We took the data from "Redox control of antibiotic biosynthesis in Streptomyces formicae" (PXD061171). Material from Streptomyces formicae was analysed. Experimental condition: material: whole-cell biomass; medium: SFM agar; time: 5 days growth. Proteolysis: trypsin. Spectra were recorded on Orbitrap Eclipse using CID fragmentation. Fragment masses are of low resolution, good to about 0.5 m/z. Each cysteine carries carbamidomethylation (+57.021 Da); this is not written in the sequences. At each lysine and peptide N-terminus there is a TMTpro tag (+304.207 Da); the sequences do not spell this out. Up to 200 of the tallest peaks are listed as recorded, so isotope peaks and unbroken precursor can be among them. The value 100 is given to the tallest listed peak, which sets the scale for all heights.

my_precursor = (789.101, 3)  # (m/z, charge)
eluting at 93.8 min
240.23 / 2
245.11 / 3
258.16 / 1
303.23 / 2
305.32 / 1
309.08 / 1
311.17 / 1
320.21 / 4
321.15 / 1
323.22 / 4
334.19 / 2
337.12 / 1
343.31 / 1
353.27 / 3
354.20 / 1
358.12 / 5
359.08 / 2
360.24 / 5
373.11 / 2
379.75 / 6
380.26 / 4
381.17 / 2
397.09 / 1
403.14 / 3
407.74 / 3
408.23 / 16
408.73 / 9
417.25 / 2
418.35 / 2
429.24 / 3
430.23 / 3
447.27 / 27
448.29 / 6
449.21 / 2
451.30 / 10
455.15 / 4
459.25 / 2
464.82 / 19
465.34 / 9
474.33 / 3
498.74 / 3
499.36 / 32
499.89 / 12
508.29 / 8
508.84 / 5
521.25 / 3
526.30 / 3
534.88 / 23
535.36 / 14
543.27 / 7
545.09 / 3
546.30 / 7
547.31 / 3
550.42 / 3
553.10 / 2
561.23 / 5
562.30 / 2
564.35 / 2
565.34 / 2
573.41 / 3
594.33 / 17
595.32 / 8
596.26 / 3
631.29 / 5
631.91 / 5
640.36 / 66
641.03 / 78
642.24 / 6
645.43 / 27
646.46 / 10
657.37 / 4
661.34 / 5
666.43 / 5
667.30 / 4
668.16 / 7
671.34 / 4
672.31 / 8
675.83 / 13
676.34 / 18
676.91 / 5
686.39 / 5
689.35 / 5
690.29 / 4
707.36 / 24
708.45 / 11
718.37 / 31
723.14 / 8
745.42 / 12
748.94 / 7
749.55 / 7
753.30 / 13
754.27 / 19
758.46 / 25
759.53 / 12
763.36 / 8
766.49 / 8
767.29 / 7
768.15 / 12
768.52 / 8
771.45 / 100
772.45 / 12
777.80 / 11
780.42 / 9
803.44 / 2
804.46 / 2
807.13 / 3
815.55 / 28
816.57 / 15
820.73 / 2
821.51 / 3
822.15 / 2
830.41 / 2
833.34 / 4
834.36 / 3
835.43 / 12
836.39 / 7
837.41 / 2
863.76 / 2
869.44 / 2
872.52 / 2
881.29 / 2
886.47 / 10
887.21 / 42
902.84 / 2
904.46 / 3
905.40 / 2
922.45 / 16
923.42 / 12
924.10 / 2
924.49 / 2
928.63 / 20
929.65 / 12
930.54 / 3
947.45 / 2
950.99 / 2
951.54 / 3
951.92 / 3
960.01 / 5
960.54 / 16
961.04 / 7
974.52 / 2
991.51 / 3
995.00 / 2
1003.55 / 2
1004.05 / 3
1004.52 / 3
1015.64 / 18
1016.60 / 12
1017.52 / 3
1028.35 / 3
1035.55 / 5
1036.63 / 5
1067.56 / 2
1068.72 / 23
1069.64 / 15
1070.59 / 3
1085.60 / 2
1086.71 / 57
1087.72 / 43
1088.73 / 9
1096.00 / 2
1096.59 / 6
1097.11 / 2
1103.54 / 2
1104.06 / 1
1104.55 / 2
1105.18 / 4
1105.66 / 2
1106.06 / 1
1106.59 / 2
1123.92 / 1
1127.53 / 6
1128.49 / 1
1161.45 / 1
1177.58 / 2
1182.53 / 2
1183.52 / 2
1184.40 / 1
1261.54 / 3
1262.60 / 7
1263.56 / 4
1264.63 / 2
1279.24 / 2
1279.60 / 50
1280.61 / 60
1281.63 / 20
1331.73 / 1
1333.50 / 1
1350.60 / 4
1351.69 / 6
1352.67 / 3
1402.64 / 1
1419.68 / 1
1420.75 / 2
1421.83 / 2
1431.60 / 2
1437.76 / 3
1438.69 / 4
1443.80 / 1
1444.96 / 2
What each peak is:
m/z 360.24: y3
m/z 429.24: y4-H2O
m/z 447.27: y4
m/z 448.29: y4 13C
m/z 546.30: b3
m/z 547.31: b3 13C
m/z 594.33: y5
m/z 595.32: y5 13C
m/z 640.36: y11 2+
m/z 645.43: b4
m/z 646.46: b4 13C
m/z 675.83: y12 2+
m/z 689.35: y6-H2O
m/z 707.36: y6
m/z 708.45: y6 13C
m/z 758.46: b5
m/z 759.53: b5 13C
m/z 815.55: b6
m/z 816.57: b6 13C
m/z 835.43: y7
m/z 836.39: y7 13C
m/z 886.47: b15 2+
m/z 904.46: y8-H2O
m/z 922.45: y8
m/z 923.42: y8 13C
m/z 928.63: b7
m/z 929.65: b7 13C
m/z 1015.64: b8
m/z 1016.60: b8 13C
m/z 1035.55: y9
m/z 1068.72: b9-H2O
m/z 1069.64: b9-H2O 13C
m/z 1086.71: b9
m/z 1087.72: b9 13C
m/z 1182.53: y10
m/z 1183.52: y10 13C
m/z 1279.60: y11
m/z 1350.60: y12
m/z 1437.76: y13
m/z 1438.69: y13 13C
Candidate sequences:
- LAGVLGLSAPM[Oxidation]LSQLM[Oxidation]SGQR (confidence 99%)
Mods: oxidation on M11 and oxidation on M16; Explained intensity: 38%; Backbone bonds with an ion: 15 of 19; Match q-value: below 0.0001; Species: Streptomyces formicae; Observed mass: 2364.281 Da